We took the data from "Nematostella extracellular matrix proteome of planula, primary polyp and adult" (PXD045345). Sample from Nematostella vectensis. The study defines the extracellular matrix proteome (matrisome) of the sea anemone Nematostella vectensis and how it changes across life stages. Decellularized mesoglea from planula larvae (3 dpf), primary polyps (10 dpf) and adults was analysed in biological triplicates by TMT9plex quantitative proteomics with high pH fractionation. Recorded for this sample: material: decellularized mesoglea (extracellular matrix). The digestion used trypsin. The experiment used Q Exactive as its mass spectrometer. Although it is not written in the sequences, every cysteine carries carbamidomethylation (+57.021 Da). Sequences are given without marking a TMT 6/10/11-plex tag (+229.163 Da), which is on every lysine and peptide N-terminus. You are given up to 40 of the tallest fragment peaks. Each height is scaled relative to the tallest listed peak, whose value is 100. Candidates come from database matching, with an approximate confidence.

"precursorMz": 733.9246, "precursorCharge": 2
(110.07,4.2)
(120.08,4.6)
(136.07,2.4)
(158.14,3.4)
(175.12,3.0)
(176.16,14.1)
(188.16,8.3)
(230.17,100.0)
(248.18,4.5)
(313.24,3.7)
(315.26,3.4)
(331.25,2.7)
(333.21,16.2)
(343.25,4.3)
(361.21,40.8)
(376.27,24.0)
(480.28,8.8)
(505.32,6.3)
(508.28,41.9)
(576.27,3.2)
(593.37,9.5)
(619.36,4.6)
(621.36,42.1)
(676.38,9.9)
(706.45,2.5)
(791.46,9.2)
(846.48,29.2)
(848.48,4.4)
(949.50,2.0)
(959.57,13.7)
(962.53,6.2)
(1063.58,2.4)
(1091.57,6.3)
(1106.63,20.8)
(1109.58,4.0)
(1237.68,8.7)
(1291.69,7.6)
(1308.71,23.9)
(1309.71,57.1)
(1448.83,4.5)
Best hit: MFLLGGNEK
Conf.: 99%
Modifications: only the fixed ones
Theoretical neutral mass: 1465.8369 Da
Explained intensity: 71%
Bonds covered: 7 of 8
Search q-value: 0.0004
Protein match: Uncharacterized protein (NEMVEDRAFT_v1g231809, A7RHG1)
Precursor neutral mass: 1465.835 Da
Assigned peaks: 376.27 is y1; 505.32 is y2; 619.36 is y3; 676.38 is y4; 846.48 is y6; 959.57 is y7; 480.28 is y7++; 1106.63 is y8; 361.21 is b1; 508.28 is b2; 621.36 is b3; 791.46 is b5; 848.48 is b6; 962.53 is b7; 1091.57 is b8; 333.21 is a1; 593.37 is a3; 1063.58 is a8; 120.08 is immonium F; 230.17 is whole tag